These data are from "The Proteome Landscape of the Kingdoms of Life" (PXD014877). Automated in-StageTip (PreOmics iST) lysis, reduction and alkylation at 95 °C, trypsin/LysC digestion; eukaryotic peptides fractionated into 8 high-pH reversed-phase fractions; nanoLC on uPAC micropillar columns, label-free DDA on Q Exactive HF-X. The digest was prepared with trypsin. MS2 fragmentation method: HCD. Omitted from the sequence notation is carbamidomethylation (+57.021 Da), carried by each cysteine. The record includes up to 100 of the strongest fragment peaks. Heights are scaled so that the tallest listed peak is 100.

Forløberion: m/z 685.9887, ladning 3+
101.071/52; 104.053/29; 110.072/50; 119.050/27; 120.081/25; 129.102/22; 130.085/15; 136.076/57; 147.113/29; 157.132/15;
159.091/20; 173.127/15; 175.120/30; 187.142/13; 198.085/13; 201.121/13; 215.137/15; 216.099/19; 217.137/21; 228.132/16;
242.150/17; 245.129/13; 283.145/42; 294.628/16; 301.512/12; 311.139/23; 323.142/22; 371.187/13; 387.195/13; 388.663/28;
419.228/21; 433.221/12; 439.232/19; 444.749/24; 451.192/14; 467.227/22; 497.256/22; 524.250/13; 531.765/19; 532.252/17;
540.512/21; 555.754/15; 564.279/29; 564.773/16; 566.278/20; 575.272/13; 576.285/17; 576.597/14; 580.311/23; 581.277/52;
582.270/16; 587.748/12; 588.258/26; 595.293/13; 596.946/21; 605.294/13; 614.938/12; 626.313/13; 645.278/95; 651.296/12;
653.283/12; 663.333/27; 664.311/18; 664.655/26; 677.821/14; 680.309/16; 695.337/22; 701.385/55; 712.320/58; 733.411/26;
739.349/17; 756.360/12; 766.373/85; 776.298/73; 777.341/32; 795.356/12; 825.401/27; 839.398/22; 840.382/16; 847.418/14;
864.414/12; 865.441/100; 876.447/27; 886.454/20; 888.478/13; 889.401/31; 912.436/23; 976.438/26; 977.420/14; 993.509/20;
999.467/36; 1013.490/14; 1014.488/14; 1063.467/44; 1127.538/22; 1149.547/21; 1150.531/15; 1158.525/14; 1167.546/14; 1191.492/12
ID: LTDHLDAVQSSLMGHM(ox)ER
Confidence: high
Also possible: none
PTMs: oxidation on M16 | Precursor mass error: -3.4 ppm | Matched intensity: 49% | Bonds covered: 14 of 17 | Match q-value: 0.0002 | From protein: Enhancer of mRNA-decapping protein 4 (EDC4, A0A1D5P1Q3) | Residues: 977-994 | Taxon: Gallus gallus | Neutral mass: 2054.944 Da
Fragment assignments:
- 865.441: b8
- 645.278: y5
- 766.373: b7
- 712.320: y6-CH4SO
- 581.277: y5-CH4SO
- 101.071: imm. Q
- 110.072: imm. H
- 1063.467: y9
- 999.467: y9-CH4SO
- 889.401: y7
- 175.120: y1
- 104.053: imm. M
- 388.663: y6++
- 825.401: y7-CH4SO
- 664.655: parent-CH4SO+++
- 976.438: y8
- 588.258: y4
- 580.311: b5
- 912.436: y8-CH4SO
- 695.337: b6
- 467.227: b4
- 497.256: b9++
- 323.142: y5++
- 1149.547: b11-H2O
- 993.509: b9
- 439.232: a4
- 531.765: b10-H2O++
- 532.252: b10-NH3++
- 294.628: y4++
- 680.309: parent-NH3+++
- 215.137: b2
- 1150.531: b11-NH3
- 451.192: y3
- 847.418: b8-H2O
- 1167.546: b11
- 187.142: a2
- 575.272: b11-H2O++
- 587.748: y10-NH3++
- 433.221: b8++